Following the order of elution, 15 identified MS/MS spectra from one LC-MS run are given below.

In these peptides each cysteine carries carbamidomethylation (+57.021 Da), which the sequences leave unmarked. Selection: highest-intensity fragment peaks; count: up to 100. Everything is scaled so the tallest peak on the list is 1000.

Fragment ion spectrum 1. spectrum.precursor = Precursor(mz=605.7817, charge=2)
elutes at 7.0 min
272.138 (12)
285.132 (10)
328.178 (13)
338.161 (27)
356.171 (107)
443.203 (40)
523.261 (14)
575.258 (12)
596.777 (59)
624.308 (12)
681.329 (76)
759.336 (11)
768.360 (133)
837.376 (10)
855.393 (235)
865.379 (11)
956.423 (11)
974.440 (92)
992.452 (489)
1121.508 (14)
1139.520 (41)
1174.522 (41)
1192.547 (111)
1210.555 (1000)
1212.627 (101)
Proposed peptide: AFHSSGTAYNR (high)
Formula: C52H75N17O17
Monoisotopic mass: 1209.5527 Da
Source protein: Anaerobic ribonucleoside-triphosphate reductase (Amuc_0862, B2UQG0)
Protein positions: 27-37
Fragment matches:
1210.555	parent+
992.452	y(9)+
855.393	y(8)+
768.360	y(7)+
356.171	b(3)+
974.440	y(9)-H2O+
681.329	y(6)+
596.777	parent-H2O++
1139.520	y(10)+
443.203	b(4)+
338.161	b(3)-H2O+
1121.508	y(10)-H2O+
523.261	y(4)+
328.178	a(3)+
624.308	y(5)+
272.138	y(2)-NH3+
759.336	b(8)+
285.132	int(FH)
837.376	y(8)-H2O+

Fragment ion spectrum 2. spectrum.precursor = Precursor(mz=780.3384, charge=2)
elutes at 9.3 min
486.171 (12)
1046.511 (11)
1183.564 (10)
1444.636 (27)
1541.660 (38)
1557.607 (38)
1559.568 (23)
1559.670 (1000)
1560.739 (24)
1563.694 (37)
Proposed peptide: DCTHGETLEEVNR (fairly high)
Formula: C61H98N20O26S
Monoisotopic mass: 1558.6682 Da
Source protein: Transcriptional regulator, XRE family (Amuc_1361, B2UKR2)
Protein positions: 38-50
Fragment matches:
1559.670	parent+
1444.636	y(12)+
1046.511	y(9)+
1183.564	y(10)+

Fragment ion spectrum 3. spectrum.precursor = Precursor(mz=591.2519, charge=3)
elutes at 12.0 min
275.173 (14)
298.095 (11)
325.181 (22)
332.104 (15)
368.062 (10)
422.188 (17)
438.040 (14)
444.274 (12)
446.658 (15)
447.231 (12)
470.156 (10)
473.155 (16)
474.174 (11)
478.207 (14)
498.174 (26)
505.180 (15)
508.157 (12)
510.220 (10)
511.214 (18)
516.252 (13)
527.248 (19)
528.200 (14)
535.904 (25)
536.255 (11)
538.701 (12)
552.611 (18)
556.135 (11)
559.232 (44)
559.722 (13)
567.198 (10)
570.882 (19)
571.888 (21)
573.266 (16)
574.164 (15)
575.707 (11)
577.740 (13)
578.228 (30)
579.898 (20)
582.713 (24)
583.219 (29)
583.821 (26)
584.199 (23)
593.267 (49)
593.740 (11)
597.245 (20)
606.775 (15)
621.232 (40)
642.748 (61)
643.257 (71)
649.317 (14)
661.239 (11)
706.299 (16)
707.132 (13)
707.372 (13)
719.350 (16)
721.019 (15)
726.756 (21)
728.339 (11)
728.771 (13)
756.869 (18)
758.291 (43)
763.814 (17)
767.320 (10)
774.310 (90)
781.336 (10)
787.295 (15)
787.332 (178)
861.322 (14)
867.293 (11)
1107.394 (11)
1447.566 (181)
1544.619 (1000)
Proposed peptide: GGIPYMNDHPMHCSR (fairly high)
Formula: C73H110N24O22S3
Monoisotopic mass: 1770.7389 Da
Source protein: Inositol-1-monophosphatase (Amuc_1242, B2URI2)
Protein positions: 129-143
Fragment matches:
1544.619	y(12)+
1447.566	y(11)+
787.332	y(6)+
642.748	y(10)++
559.232	y(4)+
758.291	int(PYMNDH)
621.232	int(PYMND)
498.174	int(MNDH)
325.181	b(4)+
511.214	y(8)-H2O++
763.814	y(12)-H2O++
422.188	y(3)+
298.095	int(HC)

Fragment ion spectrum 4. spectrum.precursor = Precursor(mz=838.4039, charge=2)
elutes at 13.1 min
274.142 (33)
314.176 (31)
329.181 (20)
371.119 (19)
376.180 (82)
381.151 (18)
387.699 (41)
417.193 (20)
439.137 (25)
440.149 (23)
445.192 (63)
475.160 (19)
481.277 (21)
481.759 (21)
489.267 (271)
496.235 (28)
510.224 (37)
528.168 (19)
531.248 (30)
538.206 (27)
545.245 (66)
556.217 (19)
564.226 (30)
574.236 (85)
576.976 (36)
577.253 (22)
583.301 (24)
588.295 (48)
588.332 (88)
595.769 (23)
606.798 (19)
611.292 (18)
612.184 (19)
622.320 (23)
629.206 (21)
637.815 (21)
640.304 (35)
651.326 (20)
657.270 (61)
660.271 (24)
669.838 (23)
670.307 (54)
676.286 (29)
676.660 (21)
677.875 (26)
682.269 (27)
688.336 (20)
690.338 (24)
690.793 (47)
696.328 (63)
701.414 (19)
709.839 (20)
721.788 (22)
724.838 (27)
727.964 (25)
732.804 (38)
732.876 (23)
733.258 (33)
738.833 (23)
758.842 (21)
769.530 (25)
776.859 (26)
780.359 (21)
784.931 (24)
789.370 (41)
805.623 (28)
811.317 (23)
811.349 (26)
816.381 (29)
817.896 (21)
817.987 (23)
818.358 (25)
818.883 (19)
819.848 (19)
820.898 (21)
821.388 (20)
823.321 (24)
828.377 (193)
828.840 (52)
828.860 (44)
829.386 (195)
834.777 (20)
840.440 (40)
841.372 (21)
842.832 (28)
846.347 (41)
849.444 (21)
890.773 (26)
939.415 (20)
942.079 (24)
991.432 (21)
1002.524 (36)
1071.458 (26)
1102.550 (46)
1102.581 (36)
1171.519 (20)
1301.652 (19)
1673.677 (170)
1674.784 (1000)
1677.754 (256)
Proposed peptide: VTDEETGNELVIDNK (high)
Formula: C69H114N18O30
Monoisotopic mass: 1674.7948 Da
Source protein: Peptidase U32 (Amuc_1288, B2URM8)
Protein positions: 214-228
Fragment matches:
489.267	y(4)+
829.386	parent-H2O++
588.332	y(5)+
574.236	b(5)+
376.180	y(3)+
445.192	b(4)+
657.270	b(6)-H2O+
846.347	b(8)+
1102.581	y(10)+
1071.458	b(10)-NH3+
780.359	y(14)-NH3++
556.217	b(5)-H2O+
701.414	y(6)+

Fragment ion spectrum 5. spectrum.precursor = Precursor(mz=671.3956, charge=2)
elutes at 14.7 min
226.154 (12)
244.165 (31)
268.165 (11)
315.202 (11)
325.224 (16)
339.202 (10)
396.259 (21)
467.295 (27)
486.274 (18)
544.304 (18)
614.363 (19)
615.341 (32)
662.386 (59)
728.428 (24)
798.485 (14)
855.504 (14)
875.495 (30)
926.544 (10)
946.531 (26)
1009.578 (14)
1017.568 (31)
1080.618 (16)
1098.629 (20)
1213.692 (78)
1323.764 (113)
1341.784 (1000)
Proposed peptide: KPVAAFIAGATAPK (high)
Formula: C63H104N16O16
Monoisotopic mass: 1340.7816 Da
Source protein: Succinate--CoA ligase [ADP-forming] subunit alpha (sucD, B2UMH4)
Protein positions: 230-243
Fragment matches:
1341.784	parent+
1213.692	y(13)+
662.386	parent-H2O++
615.341	y(7)+
1017.568	y(11)+
244.165	y(2)+
875.495	y(9)+
467.295	b(5)+
946.531	y(10)+
728.428	y(8)+
396.259	b(4)+
1098.629	b(12)+
614.363	b(6)+
544.304	y(6)+
1080.618	b(12)-H2O+
325.224	b(3)+
855.504	b(9)+
798.485	b(8)+
1009.578	b(11)-H2O+
226.154	b(2)+
315.202	y(3)+
268.165	int(PVA)
926.544	b(10)+
339.202	int(PVAA)

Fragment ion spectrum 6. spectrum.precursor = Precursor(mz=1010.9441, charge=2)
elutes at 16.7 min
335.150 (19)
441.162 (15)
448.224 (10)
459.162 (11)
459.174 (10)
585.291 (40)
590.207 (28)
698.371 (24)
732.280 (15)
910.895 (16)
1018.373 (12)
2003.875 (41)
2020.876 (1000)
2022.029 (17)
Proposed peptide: EAEEMAAGNDASFLHICR (fairly high)
Formula: C83H129N25O30S2
Monoisotopic mass: 2019.8779 Da
Source protein: DUF1015 domain-containing protein (Amuc_0704, B2UQ06)
Protein positions: 32-49
Fragment matches:
2020.876	parent+
585.291	y(4)+
590.207	b(5)+
698.371	y(5)+
335.150	y(2)+
910.895	y(16)++
441.162	b(4)-H2O+
732.280	b(7)+
1018.373	b(10)+
459.174	b(4)+
448.224	y(3)+

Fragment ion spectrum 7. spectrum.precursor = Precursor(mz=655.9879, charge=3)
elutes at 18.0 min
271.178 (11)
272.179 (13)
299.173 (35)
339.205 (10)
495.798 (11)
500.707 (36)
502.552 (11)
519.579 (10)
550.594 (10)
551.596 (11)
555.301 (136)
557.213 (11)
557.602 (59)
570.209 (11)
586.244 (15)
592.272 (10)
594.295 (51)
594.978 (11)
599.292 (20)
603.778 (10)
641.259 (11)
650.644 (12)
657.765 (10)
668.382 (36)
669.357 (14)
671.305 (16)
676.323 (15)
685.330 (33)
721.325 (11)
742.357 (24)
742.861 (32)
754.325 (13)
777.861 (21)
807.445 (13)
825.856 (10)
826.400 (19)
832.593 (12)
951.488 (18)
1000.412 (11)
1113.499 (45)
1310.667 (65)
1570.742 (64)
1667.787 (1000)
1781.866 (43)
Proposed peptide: GGALPSNTADNYHLPWPR (fairly high)
Formula: C88H128N26O26
Monoisotopic mass: 1964.9493 Da
Source protein: SLA1 homology domain-containing protein (Amuc_1423, B2UKX2)
Protein positions: 88-105
Fragment matches:
1667.787	y(14)+
555.301	y(4)+
1570.742	y(13)+
594.295	y(15)+++
668.382	y(5)+
299.173	b(4)+
685.330	y(11)++
742.861	y(12)++ 13C
742.357	y(12)++
599.292	y(9)++
951.488	y(7)-NH3+
676.323	y(11)-H2O++
586.244	int(PSNTAD)
271.178	a(4)+

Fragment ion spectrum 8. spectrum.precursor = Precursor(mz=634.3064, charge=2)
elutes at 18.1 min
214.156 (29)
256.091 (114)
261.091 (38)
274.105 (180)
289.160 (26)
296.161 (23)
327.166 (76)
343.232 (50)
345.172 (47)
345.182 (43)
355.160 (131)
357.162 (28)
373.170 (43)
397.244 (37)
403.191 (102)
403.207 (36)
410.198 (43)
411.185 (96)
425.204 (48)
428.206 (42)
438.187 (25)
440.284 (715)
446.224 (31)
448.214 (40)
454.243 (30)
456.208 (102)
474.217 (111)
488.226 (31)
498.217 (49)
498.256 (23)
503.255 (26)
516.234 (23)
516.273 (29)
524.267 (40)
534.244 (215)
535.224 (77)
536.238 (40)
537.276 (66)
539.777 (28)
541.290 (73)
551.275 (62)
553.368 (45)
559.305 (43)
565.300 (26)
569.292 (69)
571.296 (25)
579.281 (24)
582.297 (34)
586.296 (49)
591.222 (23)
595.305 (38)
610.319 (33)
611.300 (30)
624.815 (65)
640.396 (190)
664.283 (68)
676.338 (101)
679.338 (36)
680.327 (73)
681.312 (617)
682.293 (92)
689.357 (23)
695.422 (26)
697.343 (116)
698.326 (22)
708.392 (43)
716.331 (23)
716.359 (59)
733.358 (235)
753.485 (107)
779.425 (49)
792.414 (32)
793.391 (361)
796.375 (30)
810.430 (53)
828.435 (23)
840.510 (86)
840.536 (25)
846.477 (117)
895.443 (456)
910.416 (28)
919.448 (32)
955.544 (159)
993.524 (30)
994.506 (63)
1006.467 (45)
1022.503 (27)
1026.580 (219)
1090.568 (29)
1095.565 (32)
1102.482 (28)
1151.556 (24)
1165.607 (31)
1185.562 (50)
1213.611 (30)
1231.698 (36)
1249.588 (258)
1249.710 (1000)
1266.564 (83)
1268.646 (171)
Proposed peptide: GDTVTLFMNGGR (high)
Formula: C53H86N16O18S
Monoisotopic mass: 1266.6027 Da
Source protein: RNA helicase (Amuc_0452, B2UNH8)
Protein positions: 465-476
Fragment matches:
681.312	y(6)+
895.443	y(8)+
534.244	y(5)+
274.105	b(3)+
355.160	b(4)-H2O+
256.091	b(3)-H2O+
474.217	b(5)+
456.208	b(5)-H2O+
569.292	b(6)-H2O+
664.283	y(6)-NH3+
994.506	y(9)+
716.359	b(7)-H2O+
373.170	b(4)+
403.207	y(4)+
1095.565	y(10)+
446.224	a(5)+
539.777	y(10)-NH3++
289.160	y(3)+
Probable co-eluting peptide: QIADSLSIPPVK/2 at m/z 634.36, with y(3)+ 343.232, y(4)+ 440.284, y(5)+ 553.368, y(6)+ 640.396, y(7)+ 753.485, y(9)+ 955.544, y(10)+ 1026.580

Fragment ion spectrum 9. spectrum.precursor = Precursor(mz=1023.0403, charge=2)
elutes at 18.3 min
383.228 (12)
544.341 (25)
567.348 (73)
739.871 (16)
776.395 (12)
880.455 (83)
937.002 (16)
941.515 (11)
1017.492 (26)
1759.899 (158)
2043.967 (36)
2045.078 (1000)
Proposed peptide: TALPLAPNIHPTCDLGQVK (fairly high)
Formula: C90H149N25O27S
Monoisotopic mass: 2044.0775 Da
Source protein: Glycerol-3-phosphate dehydrogenase [NAD(P)+] (gpsA, B2UQ94)
Protein positions: 56-74
Fragment matches:
2045.078	parent+
1759.899	y(16)+
880.455	y(16)++
567.348	b(6)+
1017.492	y(9)+
544.341	y(5)+
739.871	y(13)++
937.002	y(17)++
383.228	b(4)+

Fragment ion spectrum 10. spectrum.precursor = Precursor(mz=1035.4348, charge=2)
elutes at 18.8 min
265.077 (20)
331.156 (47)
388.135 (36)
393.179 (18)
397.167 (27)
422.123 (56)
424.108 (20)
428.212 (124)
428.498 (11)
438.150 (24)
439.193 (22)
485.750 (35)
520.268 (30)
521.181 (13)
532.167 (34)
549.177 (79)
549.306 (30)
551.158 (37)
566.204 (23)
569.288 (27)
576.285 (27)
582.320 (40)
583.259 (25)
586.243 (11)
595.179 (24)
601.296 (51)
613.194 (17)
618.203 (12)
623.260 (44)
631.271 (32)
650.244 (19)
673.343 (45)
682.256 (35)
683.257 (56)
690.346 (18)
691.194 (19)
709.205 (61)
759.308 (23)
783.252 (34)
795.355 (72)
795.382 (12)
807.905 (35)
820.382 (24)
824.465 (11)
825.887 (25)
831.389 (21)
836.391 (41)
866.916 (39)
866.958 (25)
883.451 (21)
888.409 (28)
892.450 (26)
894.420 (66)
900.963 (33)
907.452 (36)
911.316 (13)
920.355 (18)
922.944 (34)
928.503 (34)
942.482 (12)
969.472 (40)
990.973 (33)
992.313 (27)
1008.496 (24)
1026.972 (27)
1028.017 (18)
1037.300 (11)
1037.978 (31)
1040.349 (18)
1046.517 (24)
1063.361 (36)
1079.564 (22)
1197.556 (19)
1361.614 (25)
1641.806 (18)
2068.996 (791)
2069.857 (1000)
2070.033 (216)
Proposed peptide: CMEQCPDAALVLSDSMDK (fairly high)
Formula: C82H136N22O32S4
Monoisotopic mass: 2068.8574 Da
Source protein: PfkB domain protein (Amuc_1917, B2UNL4)
Protein positions: 134-151
Fragment matches:
2069.857	parent+
549.177	b(4)+
795.355	y(7)+
894.420	y(8)+
709.205	b(5)+
1063.361	b(9)+
992.313	b(8)+
691.194	b(5)-H2O+
393.179	y(3)+
521.181	a(4)+

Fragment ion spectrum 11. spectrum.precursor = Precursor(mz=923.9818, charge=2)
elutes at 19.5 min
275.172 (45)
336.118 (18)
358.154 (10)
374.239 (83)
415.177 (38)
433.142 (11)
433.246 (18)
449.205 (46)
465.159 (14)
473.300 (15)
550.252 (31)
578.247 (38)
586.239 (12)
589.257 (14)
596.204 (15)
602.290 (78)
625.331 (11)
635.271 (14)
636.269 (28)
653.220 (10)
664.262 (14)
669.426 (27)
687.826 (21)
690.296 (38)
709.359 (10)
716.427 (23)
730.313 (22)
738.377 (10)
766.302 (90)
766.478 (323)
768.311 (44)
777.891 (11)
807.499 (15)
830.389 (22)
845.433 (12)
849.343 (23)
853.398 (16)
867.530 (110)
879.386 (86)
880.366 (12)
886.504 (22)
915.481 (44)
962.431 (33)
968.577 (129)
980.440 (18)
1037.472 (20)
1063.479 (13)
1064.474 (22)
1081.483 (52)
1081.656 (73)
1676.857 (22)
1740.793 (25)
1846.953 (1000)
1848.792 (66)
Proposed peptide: IGYDEGMLTTPPVVVQK (high)
Formula: C83H135N19O26S
Monoisotopic mass: 1845.9546 Da
Source protein: Tetratricopeptide TPR_2 repeat protein (Amuc_1716, B2UMH8)
Protein positions: 40-56
Fragment matches:
1846.953	parent+
766.478	y(7)+
968.577	y(9)+
867.530	y(8)+
766.302	b(7)+
879.386	b(8)+
374.239	y(3)+
1081.656	y(10)+
1081.483	b(10)+
449.205	b(4)+
275.172	y(2)+
915.481	parent-NH3++
578.247	b(5)+
962.431	b(9)-H2O+
550.252	a(5)+
669.426	y(6)+
1676.857	y(15)+
980.440	b(9)+
336.118	int(GYD)
473.300	y(4)+
635.271	b(6)+
465.159	int(GYDE)
1063.479	b(10)-H2O+

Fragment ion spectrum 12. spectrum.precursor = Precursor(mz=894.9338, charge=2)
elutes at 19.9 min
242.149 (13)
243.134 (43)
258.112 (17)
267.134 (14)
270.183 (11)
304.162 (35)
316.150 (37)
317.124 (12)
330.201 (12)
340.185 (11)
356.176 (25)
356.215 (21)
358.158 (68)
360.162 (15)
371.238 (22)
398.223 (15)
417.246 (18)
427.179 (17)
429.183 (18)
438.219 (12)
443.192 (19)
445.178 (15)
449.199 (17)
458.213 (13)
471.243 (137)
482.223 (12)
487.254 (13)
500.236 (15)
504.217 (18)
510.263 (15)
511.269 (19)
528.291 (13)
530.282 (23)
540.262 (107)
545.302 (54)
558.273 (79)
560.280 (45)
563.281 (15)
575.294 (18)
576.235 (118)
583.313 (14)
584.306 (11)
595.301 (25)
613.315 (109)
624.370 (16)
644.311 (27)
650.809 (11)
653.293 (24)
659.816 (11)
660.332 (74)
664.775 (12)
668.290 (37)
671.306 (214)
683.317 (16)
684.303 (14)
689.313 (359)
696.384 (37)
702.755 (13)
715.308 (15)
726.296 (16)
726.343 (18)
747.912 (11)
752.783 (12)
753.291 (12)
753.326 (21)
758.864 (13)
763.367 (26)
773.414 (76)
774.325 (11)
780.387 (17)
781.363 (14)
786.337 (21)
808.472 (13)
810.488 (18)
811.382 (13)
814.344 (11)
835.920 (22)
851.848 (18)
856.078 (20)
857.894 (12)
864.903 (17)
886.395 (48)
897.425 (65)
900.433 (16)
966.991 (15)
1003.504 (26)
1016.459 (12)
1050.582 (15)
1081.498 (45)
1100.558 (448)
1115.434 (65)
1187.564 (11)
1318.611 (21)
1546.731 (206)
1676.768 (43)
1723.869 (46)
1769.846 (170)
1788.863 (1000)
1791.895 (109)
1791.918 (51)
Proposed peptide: IELDSMPTEIDQIER (high)
Formula: C75H125N19O29S
Monoisotopic mass: 1787.8611 Da
Source protein: Chaperone protein ClpB (clpB, B2UQD4)
Protein positions: 402-416
Fragment matches:
1788.863	parent+
1100.558	y(9)+
689.313	b(6)+
671.306	b(6)-H2O+
1546.731	y(13)+
471.243	b(4)+
540.262	b(5)-H2O+
558.273	b(5)+
773.414	y(6)+
660.332	y(5)+
358.158	int(ELD)
545.302	y(4)+
243.134	b(2)+
316.150	int(LDS)
304.162	y(2)+
1003.504	y(8)+
530.282	a(5)+
1318.611	y(11)+
356.215	b(3)+
417.246	y(3)+
1016.459	b(9)+
650.809	y(11)-H2O++
659.816	y(11)++

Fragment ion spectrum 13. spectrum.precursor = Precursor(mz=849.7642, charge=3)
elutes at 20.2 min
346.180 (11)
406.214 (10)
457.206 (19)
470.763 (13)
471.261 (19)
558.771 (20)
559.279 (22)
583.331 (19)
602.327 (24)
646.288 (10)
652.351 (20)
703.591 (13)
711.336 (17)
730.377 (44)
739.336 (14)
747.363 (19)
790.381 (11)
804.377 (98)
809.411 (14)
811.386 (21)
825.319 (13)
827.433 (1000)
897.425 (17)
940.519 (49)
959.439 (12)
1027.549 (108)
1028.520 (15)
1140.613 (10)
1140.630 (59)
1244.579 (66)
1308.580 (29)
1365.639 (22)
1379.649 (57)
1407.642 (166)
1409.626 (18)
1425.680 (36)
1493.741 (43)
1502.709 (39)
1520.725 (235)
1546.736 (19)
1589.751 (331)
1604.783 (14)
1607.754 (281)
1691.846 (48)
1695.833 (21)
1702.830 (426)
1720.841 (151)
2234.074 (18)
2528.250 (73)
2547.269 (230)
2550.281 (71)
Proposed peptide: GVGVNRPGCFAEYLSIPQDNVVR (fairly high)
Formula: C111H175N33O34S
Monoisotopic mass: 2546.2700 Da
Source protein: L-threonine 3-dehydrogenase (tdh, B2UMC7)
Protein positions: 115-137
Fragment matches:
827.433	y(7)+
1702.830	b(16)-H2O+
1589.751	b(15)-H2O+
1607.754	b(15)+
1520.725	b(14)+
2547.269	parent+
1407.642	b(13)+
1720.841	b(16)+
1027.549	y(9)+
804.377	b(15)++
1244.579	b(12)+
1140.630	y(10)+
1379.649	a(13)+
940.519	y(8)+
730.377	y(6)+
1502.709	b(14)-H2O+
602.327	y(5)+
652.351	y(11)++
583.331	b(6)+
897.425	b(9)+
470.763	y(8)++

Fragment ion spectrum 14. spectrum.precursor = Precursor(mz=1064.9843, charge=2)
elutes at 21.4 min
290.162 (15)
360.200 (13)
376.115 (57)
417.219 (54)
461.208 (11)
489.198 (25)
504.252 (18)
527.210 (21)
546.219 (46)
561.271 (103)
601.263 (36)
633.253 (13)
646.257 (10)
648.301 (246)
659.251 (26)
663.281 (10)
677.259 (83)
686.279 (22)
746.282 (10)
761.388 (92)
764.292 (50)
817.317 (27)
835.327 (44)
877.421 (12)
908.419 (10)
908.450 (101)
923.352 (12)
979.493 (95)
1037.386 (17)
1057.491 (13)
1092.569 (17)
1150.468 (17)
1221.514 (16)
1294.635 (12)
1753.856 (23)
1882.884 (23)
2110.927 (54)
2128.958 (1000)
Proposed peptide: MDELGMSASDIAFISGSGAGGR (high)
Formula: C87H141N25O33S2
Monoisotopic mass: 2127.9565 Da
Source protein: Dihydrolipoamide acetyltransferase component of pyruvate dehydrogenase complex (Amuc_0885, B2UQI3)
Protein positions: 169-190
Fragment matches:
2128.958	parent+
648.301	y(8)+
561.271	y(7)+
908.450	y(10)+
979.493	y(11)+
761.388	y(9)+
677.259	b(6)+
376.115	b(3)+
417.219	y(5)+
764.292	b(7)+
546.219	b(5)+
835.327	b(8)+
817.317	b(8)-H2O+
659.251	b(6)-H2O+
489.198	b(4)+
1753.856	y(19)+
1882.884	y(20)+
504.252	y(6)+
1037.386	b(10)+
1150.468	b(11)+
1092.569	y(12)+
1221.514	b(12)+
360.200	y(4)+
1294.635	y(14)+
877.421	y(19)++
746.282	b(7)-H2O+

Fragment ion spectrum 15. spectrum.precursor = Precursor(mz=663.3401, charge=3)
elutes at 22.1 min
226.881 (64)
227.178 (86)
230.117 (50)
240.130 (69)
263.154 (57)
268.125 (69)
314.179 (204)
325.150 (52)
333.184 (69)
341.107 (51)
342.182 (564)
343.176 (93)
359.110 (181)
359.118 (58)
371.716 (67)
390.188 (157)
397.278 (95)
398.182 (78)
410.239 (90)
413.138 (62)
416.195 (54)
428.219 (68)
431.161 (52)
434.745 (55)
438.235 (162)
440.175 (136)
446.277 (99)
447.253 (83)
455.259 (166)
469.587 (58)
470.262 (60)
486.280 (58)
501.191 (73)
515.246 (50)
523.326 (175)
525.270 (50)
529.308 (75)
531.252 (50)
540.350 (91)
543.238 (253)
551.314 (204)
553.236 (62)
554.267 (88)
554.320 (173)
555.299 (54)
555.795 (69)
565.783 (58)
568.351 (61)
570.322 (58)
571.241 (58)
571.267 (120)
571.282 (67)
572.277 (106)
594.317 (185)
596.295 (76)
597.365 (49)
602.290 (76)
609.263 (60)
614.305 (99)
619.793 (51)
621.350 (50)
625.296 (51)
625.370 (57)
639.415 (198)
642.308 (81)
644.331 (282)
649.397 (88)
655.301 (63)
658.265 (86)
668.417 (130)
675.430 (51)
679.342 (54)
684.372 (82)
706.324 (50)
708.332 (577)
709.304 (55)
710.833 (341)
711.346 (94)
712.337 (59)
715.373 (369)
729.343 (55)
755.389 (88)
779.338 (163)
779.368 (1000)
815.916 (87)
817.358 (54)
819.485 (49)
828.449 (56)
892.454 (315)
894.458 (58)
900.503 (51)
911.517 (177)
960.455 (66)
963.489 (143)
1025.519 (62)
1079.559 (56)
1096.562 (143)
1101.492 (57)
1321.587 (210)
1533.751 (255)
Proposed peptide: GGNIILVAGDDAIADM[+15.9949]LASR (high)
Formula: C83H142N24O30S
Monoisotopic mass: 1987.0044 Da
Source protein: ROK family protein (Amuc_0590, B2UPF0)
Protein positions: 83-102
Fragment matches:
779.368	y(7)+
708.332	y(6)+
342.182	b(4)+
715.373	y(7)-CH4SO+
710.833	y(14)++
892.454	y(8)+
644.331	y(19)+++
1533.751	y(15)+
1321.587	y(13)+
314.179	a(4)+
551.314	b(6)-NH3+
455.259	b(5)+
438.235	b(5)-NH3+
390.188	y(7)++
963.489	y(9)+
1096.562	b(12)+
446.277	y(4)+
397.278	int(ILVA)
540.350	a(6)+
649.397	b(7)-H2O+
529.308	y(5)-CH4SO+
333.184	y(3)+
1025.519	b(11)+
568.351	b(6)+
359.118	int(AGDD)
828.449	y(8)-CH4SO+
325.150	b(4)-NH3+
531.252	y(10)-NH3++

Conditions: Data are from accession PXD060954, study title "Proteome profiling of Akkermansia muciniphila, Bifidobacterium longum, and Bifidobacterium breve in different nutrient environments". Sampled organism(s): Akkermansia muciniphila ATCC BAA-835. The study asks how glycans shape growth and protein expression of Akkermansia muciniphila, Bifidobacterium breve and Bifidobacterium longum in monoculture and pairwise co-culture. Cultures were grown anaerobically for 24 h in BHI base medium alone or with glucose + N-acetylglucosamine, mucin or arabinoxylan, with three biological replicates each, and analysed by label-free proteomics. Sample details: strain: ATCC BAA-835; treatment: monoculture; medium: BHI base medium; material: cell pellet; time: 24 h. The proteins had been digested by trypsin. Instrument: timsTOF Pro.